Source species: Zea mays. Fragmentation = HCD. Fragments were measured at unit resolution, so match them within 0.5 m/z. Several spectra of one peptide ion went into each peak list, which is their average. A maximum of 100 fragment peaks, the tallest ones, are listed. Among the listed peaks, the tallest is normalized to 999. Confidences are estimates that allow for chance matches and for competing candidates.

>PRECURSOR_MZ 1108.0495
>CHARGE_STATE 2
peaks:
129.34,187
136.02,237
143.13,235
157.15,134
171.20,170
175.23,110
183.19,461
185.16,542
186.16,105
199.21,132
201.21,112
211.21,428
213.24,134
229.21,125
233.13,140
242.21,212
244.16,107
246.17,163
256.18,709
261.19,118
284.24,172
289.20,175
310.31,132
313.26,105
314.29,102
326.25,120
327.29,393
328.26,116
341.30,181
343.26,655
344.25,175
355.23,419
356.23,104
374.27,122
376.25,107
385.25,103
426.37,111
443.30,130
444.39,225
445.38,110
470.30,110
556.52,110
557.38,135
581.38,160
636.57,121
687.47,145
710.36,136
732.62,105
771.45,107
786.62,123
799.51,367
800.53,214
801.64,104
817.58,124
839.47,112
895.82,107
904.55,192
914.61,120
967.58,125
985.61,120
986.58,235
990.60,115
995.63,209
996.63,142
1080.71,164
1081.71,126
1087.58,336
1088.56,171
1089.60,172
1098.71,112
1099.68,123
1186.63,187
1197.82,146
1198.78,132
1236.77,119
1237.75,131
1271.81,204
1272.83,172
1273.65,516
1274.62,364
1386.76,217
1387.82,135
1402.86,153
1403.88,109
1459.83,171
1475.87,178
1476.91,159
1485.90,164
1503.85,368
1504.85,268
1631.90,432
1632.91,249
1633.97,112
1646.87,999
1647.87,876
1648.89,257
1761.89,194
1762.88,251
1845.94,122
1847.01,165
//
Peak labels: 175.23: y1, 289.20: y3, 581.38: y5, 710.36: y6, 839.47: y7, 986.58: y8, 1087.58: y9, 1186.63: y10, 1273.65: y11, 1386.76: y12, 1646.87: y14, 1761.89: y15, 185.16: b2, 256.18: b3, 355.23: b4, 327.29: a4, 426.37: a5, 914.61: a9, 157.15: y1-H2O or a2, 136.02: imm. Y, 356.23: b4 isotope, 1088.56: y9 isotope, 1274.62: y11 isotope, 1387.82: y12 isotope, 1647.87: y14 isotope, 1762.88: y15 isotope
Interpretation: LAAVVDPYLSVTFEEYEGGR, firm
Elemental formula: C101H151N23O33
Intensity explained: 39%
Bonds covered: 15 of 19
Order not shown by the fragments: L1-A2, P7-Y8, Y16-E17